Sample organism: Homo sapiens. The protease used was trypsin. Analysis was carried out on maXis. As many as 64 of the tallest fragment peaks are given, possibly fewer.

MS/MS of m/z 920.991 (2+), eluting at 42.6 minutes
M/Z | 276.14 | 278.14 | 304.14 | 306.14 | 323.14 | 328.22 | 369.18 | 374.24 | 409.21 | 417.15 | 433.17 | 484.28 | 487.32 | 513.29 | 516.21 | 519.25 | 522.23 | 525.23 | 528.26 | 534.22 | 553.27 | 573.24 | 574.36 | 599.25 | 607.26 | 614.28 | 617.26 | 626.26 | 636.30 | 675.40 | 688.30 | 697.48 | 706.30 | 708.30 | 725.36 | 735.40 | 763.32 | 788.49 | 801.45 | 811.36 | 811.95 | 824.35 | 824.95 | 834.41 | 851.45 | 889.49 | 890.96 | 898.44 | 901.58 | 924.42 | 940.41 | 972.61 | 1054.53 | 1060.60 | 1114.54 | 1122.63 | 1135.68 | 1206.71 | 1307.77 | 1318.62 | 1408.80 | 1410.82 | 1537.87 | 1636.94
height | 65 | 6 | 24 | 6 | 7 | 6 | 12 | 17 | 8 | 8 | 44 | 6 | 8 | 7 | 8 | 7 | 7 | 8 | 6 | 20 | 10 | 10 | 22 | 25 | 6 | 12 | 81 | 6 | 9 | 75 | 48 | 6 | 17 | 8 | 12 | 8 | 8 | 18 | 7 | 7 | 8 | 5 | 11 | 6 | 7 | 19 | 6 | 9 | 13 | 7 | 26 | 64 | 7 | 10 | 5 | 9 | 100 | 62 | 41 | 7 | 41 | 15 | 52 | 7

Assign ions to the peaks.
- 374.24: y_3+ +NLK
- 487.32: y_4+ +L
- 574.36: y_5+ +S
- 675.40: y_6+ +T
- 788.49: y_7+ +L
- 901.58: y_8+ +L
- 972.61: y_9+ +A
- 1135.68: y_10+ +Y
- 1206.71: y_11+ +A
- 1307.77: y_12+ +T
- 1408.80: y_13+ +T
- 1537.87: y_14+ +E
- 1636.94: y_15+ +V
- 304.14: b_2+ +[Carbamidomethyl]-M[Oxidation]V
- 433.17: b_3+ +E
- 534.22: b_4+ +T
- 706.30: b_6+ +TA
- 940.41: b_8+ +YA
- 369.18: b_3-CH4SO+
- 516.21: b_4-H2O+
- 617.26: b_5-H2O+
- 688.30: b_6-H2O+
- 276.14: a_2+
- 328.22: internal-LLT

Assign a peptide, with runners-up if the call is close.
[Carbamidomethyl]-M[Oxidation]VETTAYALLTSLNLK
Certainty: 90%